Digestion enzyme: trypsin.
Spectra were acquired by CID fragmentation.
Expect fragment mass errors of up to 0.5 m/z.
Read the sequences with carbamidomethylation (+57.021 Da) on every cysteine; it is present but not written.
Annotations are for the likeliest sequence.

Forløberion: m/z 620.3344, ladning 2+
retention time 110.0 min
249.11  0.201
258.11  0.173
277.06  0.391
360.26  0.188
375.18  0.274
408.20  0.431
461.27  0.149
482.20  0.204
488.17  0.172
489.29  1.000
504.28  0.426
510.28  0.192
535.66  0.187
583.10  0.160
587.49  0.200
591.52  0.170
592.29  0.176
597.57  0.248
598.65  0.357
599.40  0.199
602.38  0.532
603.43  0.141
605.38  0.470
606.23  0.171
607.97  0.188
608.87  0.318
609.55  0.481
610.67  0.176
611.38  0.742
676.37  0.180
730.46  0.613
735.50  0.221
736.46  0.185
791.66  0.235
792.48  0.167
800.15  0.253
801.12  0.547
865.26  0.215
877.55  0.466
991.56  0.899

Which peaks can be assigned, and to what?
y3 = 375.18; y4 = 504.28; y6 = 730.46; y7 = 877.55; y8 = 991.56; b2 = 249.11; b4 = 510.28; b6 = 736.46; y5-18 = 599.40; a4 = 482.20; parent-18^2+ = 611.38

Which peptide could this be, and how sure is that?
{"FTNFILEIDK": "high, 99%"}

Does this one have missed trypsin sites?
Zero missed sites.